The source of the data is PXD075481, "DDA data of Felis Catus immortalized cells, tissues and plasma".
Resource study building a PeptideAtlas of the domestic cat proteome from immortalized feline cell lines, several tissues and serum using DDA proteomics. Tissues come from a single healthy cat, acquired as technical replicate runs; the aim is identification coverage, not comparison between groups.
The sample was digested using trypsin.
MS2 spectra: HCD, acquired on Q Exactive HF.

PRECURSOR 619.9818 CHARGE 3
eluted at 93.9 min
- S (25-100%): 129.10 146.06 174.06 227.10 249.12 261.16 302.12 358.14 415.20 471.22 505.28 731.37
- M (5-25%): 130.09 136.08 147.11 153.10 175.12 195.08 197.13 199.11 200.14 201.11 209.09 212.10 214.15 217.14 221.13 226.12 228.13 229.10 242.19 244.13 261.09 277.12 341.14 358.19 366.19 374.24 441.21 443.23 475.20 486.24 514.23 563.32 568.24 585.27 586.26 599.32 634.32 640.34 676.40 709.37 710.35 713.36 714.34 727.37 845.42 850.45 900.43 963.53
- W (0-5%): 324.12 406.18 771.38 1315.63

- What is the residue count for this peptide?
  Its length is 15 residues.

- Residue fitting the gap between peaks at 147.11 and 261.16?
  The match is asparagine (N): gap 114.05, residue mass 114.04.

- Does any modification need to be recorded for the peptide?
  Yes. Modification(s): acetylation on the N-terminus.

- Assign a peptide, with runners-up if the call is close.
  1) [+42.0106]-MQLKPMEINPEMLNK: 0.99

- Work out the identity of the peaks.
  internal PME: 358.14
b2: 302.12
y1-H2O: 129.10
y6: 731.37
internal PE: 227.10
b1: 174.06
y2: 261.16
a1: 146.06
internal PMEI: 471.22
y4: 505.28
b3: 415.20
internal PMEIN: 585.27
y3: 374.24
y6²⁺: 366.19
internal KPME: 486.24
internal PE-CO: 199.11
internal PM-CO: 201.11
y1: 147.11
internal IN: 228.13
b7: 900.43
y5: 634.32
y1-NH3: 130.09
y2-NH3: 244.13
y7: 845.42
internal PM: 229.10
internal LK: 242.19
y6-H2O: 713.36
internal NPE: 341.14
internal ME: 261.09
internal IN-CO: 200.14
internal PE-H2O: 209.09
b5: 640.34
internal NP: 212.10
y6-NH3: 714.34
y11: 1315.63

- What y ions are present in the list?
  y1, y2, y3, y4, y5, y6, y7 and y11.

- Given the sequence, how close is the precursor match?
  The error is +2.0 ppm relative to the theoretical m/z of 619.9806.

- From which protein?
  Ubiquitin carboxyl-terminal hydrolase (UCHL1, A0ABI7ZPN9), residues 125 to 139.

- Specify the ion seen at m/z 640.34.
  Peak at m/z 640.34, assigned b5: the first 5 residues (MQLKP), charge 1+.